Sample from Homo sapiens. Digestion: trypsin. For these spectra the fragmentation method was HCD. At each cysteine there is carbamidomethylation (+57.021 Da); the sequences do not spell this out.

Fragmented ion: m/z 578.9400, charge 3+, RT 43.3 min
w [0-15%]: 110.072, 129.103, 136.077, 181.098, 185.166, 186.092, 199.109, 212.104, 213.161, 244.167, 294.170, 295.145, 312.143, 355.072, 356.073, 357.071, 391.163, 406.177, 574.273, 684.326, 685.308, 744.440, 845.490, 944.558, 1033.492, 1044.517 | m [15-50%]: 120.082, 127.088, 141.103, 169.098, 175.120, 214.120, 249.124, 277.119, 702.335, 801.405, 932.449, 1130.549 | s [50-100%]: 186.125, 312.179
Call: NVFEN[Deamidated]PTMVQFDHR - 65%; NVFENPTMVQFDHR at M+1 - 35%
The 1 Da shift has two readings: isotope or deamidation.
Protein's organism: Homo sapiens | Precursor neutral mass: 1733.798 Da
Fragment assignments under the best match: 175.12 (y1), 312.18 (y2), 574.27 (y4), 702.34 (y5), 801.41 (y6), 932.45 (y7), 1033.49 (y8), 1130.55 (y9), 214.12 (b2), 294.17 (y2-H2O), 684.33 (y5-H2O), 685.31 (y5-NH3), 186.13 (a2), 181.10 (internal PT-H2O), 199.11 (internal PT), 249.12 (internal FE-CO), 277.12 (internal FE), 391.16 (internal QFD), 110.07 (imm(H)), 120.08 (imm(F))